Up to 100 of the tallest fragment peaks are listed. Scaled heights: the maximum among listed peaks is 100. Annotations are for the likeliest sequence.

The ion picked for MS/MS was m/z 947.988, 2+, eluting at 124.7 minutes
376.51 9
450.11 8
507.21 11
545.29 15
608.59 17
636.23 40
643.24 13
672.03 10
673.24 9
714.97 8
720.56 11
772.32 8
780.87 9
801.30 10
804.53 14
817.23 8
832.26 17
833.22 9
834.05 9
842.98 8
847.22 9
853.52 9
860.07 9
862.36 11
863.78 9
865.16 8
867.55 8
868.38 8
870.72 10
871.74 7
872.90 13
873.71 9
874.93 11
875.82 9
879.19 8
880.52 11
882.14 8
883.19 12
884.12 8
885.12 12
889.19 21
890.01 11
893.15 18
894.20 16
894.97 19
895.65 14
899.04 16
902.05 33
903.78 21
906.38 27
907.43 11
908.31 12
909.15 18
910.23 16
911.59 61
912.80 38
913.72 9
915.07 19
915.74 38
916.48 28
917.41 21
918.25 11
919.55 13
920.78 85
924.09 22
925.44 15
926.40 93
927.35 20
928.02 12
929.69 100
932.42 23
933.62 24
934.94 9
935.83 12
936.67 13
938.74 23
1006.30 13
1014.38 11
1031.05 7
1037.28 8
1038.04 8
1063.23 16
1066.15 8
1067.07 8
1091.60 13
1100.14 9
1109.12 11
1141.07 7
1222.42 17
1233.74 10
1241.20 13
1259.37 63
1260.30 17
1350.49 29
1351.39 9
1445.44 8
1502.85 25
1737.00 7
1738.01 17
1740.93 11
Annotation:
545.29 → y4
772.32 → y6
1006.30 → y8
1063.23 → y9
1259.37 → y11
1445.44 → y13
450.11 → b2
507.21 → b3
636.23 → b4
832.26 → b6
889.19 → b7
1222.42 → b10
1350.49 → b11
938.74 → parent-H2O++
833.22 → b6 isotope
890.01 → b7 isotope
1260.30 → y11 isotope
1351.39 → b11 isotope
Match: (+229.16)-YGGEPVGSFVQPC(+57.02)LR
How sure: 99%
PTMs: a TMT 6/10/11-plex tag on the N-terminus and carbamidomethylation on C13
Calculated monoisotopic mass: 1893.9610 Da
Explained intensity: 19%
Bonds covered: 8 of 14
Protein match: Glycogen debranching enzyme (AGL, P35573)
Position in protein: 596-610
Measured neutral mass: 1893.961 Da
Order not shown by the fragments: Y1-G2, P5-V6, S8-F9, P12-R15

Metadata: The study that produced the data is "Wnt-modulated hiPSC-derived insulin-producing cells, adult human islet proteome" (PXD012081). The origin of the sample is Homo sapiens. The study tests whether modulating Wnt signalling (WNT3A, WNT4, WNT5A, WNT5B, WNT5A plus WNT5B, or the tankyrase inhibitor G007-LK) helps hiPSC-derived stage 7 insulin-producing cells mature toward adult human islets. Cells from three hiPSC lines at stages S6, S7 day 7, S7 day 14 and Wnt-modulated S7 cells, together with pooled adult human islets, were compared by TMT 11-plex global proteomics. Each LC-MS run is one basic-pH fraction of a multiplexed pool, so each run holds all conditions. Sample conditions: run type: fraction series; material: hiPSC-derived pancreatic endocrine cells and adult pancreatic islets (mixed in TMT pool); extract: basic pH reversed-phase peptide fraction. Protein cleavage by trypsin. Peptides were fragmented with CID and the spectra were recorded on Orbitrap Fusion. Fragment masses are of low resolution, good to about 0.5 m/z.